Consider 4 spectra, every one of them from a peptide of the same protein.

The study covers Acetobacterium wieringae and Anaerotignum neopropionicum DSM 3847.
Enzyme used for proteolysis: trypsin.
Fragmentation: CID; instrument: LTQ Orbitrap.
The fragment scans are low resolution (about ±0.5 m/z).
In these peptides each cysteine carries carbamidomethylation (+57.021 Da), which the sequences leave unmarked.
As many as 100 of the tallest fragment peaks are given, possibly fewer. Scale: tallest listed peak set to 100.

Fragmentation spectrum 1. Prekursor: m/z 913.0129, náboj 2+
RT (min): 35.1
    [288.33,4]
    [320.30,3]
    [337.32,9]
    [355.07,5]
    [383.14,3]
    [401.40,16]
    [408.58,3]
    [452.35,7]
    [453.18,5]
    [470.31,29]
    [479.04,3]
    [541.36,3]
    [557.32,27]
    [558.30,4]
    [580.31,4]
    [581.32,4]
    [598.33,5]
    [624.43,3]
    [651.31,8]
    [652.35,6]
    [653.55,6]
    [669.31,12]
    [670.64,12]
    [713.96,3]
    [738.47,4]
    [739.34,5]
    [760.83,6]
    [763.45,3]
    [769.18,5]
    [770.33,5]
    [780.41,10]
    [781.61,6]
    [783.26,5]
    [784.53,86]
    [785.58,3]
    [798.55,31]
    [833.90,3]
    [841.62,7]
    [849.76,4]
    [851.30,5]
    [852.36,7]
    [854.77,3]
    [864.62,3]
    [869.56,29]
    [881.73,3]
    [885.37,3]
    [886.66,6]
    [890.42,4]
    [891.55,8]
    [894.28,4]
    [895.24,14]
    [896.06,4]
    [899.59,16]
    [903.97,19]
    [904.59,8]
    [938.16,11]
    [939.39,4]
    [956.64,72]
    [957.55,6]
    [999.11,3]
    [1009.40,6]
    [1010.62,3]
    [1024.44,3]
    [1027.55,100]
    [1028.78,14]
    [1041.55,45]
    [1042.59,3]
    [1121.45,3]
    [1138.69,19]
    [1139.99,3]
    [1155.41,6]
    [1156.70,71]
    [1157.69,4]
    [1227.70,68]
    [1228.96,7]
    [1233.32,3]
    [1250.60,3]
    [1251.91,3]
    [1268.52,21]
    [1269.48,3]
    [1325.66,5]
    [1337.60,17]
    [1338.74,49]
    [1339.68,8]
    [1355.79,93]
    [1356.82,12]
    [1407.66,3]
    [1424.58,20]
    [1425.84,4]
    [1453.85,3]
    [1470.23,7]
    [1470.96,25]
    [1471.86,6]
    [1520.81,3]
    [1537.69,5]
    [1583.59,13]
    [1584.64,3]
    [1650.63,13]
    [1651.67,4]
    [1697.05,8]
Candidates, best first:
  KLLDQAEAGDNIGVLLR, probability 0.99
Fragment matches:
ion	m/z
y10+	1027.55
y13+	1355.79
y7+	784.53
y9+	956.64
y11+	1156.70
y12+	1227.70
y13-NH3+	1338.74
b10+	1041.55
b7+	798.55
b4+	470.31
b8+	869.56
y5+	557.32
y14+	1470.96
b12+	1268.52
b14+	1424.58
p-H2O++	903.97
y11-H2O+ or b11-NH3+	1138.69
y13-H2O+	1337.60
y8+	899.59
y3+	401.40
y15+	1583.59
y13+ 13C	1356.82
y6+	670.64
b6+	669.31
b7-H2O+	780.41
b3-H2O+	337.32
y13-NH3+ 13C	1339.68
b6-H2O+	651.31
y16+	1697.05
b4-H2O+	452.35
y9+ 13C	957.55
y14+ 13C	1471.86
b5+	598.33
b13+	1325.66
b5-NH3+	581.32
y11+ 13C	1157.69
b5-H2O+	580.31
y5+ 13C	558.30
y2+	288.33
y15+ 13C	1584.64
b12-H2O+	1250.60
y7+ 13C	785.58
b15-NH3+	1520.81
b14-NH3+	1407.66
y14-NH3+	1453.85
b10-NH3+	1024.44
b10+ 13C	1042.59
b12+ 13C	1269.48

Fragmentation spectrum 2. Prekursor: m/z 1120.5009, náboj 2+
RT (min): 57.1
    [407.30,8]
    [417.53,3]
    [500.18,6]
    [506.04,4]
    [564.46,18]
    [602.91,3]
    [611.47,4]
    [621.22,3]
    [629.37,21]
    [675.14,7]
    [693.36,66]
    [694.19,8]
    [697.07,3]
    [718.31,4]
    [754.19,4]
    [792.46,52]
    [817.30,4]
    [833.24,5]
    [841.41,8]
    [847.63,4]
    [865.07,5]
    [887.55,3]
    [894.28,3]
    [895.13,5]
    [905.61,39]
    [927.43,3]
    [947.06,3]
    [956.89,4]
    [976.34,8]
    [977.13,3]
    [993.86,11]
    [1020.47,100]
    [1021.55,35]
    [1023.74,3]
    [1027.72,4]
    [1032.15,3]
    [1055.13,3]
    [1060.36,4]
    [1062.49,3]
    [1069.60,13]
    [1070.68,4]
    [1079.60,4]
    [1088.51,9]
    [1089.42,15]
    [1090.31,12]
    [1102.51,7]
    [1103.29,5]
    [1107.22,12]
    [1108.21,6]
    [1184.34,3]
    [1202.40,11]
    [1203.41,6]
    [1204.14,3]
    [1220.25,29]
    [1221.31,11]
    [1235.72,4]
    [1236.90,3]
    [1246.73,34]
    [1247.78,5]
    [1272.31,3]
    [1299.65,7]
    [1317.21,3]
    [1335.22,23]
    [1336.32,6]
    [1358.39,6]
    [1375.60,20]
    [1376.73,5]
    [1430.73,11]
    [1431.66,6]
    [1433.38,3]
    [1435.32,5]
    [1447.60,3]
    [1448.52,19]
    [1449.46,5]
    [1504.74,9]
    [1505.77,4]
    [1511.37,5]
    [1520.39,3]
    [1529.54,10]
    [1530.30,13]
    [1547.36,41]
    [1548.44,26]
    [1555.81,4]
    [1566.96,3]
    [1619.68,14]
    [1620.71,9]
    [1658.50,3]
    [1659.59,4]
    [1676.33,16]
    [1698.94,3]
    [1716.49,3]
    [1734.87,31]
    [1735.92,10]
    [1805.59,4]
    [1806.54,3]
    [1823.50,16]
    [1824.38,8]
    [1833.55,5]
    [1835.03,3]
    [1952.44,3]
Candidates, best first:
  CDMVDDEELLDLVEM[+15.9949]EIR, probability 0.90
Fragment matches:
ion	m/z
y8+	1020.47
y5+	693.36
y6+	792.46
b13+	1547.36
y7+	905.61
y8+ 13C	1021.55
y10+	1246.73
y14+	1734.87
b10+	1220.25
b13+ 13C	1548.44
b11+	1335.22
y11+	1375.60
b12+	1448.52
y4+	564.46
b15+	1823.50
b9-H2O+	1089.42
y13+	1619.68
b9-H2O+ 13C	1090.31
b9+	1107.22
b10-H2O+	1202.40
b10+ 13C	1221.31
b13-H2O+	1529.54
y14+ 13C	1735.92
y13+ 13C	1620.71
y12+	1504.74
b3+	407.30
y5+ 13C	694.19
b8-H2O+	976.34
b15+ 13C	1824.38
y5-H2O+	675.14
b10-H2O+ 13C	1203.41
b11+ 13C	1336.32
b9+ 13C	1108.21
b7+	865.07
y10+ 13C	1247.78
b12+ 13C	1449.46
y11+ 13C	1376.73
b15-H2O+	1805.59
b4+	506.04
y12+ 13C	1505.77
b6-H2O+	718.31
b5+	621.22
b15-H2O+ 13C	1806.54
b14-H2O+	1658.50

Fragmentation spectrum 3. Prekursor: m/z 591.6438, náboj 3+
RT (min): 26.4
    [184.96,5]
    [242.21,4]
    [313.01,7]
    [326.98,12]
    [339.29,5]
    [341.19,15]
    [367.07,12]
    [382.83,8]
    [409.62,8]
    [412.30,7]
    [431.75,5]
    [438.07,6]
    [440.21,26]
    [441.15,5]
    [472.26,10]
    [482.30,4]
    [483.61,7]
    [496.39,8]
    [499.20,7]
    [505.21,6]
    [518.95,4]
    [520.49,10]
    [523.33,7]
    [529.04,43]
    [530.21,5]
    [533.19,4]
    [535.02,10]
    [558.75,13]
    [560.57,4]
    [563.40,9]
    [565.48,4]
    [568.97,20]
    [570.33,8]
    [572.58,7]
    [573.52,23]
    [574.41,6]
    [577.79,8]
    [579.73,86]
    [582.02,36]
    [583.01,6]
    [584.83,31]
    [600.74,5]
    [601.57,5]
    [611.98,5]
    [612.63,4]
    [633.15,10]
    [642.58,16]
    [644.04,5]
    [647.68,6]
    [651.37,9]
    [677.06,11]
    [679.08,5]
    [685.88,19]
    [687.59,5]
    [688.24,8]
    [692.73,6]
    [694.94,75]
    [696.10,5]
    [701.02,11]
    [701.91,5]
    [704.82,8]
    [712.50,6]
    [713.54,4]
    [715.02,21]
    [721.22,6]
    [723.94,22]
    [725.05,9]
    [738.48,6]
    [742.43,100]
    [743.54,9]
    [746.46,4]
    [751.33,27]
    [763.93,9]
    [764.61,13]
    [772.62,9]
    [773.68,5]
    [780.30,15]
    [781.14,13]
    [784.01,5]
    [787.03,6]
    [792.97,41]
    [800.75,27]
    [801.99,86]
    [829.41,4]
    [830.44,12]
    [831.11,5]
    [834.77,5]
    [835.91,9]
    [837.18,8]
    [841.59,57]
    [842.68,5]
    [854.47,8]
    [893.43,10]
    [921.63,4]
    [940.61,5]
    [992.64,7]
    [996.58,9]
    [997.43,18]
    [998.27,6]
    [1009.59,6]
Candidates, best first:
  GITISTAHVEYETPVR, probability 0.99
Fragment matches:
ion	m/z
y14++	801.99
y12++	694.94
b6+	573.52
b12-H2O++ or y11-H2O++	642.58
y6+	764.61
y4+ or b5+	472.26
y7+	893.43
b12++ or y11++	651.37
y8+	992.64
b10+	1009.59
b6+ 13C	574.41
y5+	601.57
y9++	565.48

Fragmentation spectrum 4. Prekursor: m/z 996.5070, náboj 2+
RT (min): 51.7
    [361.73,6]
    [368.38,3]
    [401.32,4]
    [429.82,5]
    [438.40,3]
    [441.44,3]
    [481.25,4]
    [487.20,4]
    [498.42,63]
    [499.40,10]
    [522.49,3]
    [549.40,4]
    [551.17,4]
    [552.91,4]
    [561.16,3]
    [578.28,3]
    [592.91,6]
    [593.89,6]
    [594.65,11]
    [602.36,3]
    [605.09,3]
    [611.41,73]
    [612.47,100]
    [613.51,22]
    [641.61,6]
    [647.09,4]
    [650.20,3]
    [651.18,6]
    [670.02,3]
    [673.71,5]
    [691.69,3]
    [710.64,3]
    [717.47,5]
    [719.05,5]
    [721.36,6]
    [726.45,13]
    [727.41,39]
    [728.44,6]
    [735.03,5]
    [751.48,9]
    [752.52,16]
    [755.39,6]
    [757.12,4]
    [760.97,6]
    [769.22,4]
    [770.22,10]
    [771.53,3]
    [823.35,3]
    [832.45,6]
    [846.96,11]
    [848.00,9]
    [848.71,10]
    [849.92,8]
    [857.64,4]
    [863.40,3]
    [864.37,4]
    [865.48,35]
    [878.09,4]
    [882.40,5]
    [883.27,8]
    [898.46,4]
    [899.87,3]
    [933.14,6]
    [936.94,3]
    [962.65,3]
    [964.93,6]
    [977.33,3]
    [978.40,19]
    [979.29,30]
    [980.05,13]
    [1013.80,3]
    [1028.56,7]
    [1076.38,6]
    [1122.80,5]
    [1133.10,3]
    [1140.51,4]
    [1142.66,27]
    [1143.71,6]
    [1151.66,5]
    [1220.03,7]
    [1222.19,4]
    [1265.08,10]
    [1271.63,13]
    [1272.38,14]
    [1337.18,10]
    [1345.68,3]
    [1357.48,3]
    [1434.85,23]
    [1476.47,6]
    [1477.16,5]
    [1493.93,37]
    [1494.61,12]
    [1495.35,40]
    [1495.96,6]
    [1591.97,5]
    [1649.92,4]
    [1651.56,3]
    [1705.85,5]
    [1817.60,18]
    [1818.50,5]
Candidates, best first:
  DLLSEYEFPGDDIPIIR, probability 0.99
Fragment matches:
ion	m/z
y5+	611.41
y4+ or y9++	498.42
y10+	1142.66
y12+	1434.85
y11+	1271.63
y6+	726.45
b13+	1494.61
b7-H2O+	832.45
y10+ 13C	1143.71
b6+	721.36
b10+	1151.66
y15++	882.40
y8+	898.46
y4-NH3+	481.25

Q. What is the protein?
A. Elongation factor Tu (tuf, A0A136WDQ3, Anaerotignum neopropionicum).

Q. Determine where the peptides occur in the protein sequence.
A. GITISTAHVEYETPVR (61-76), CDMVDDEELLDLVEMEIR (139-156), DLLSEYEFPGDDIPIIR (157-173), KLLDQAEAGDNIGVLLR (267-283).

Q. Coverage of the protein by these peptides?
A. Of 397 residues, they cover 68 (17%).